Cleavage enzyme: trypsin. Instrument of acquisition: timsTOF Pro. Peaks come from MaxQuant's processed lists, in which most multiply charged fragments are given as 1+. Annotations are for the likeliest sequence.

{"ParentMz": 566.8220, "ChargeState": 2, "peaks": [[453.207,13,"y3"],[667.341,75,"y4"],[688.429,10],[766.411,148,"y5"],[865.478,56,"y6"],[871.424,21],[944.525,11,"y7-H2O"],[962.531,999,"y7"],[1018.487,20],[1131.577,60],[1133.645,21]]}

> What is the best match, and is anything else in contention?
AVPVVK[+86.0368]YDR
Reliability: 90%

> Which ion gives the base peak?
The ion at m/z 962.531 is y7, corresponding to the last 7 residues (PVVKYDR), charge 1+.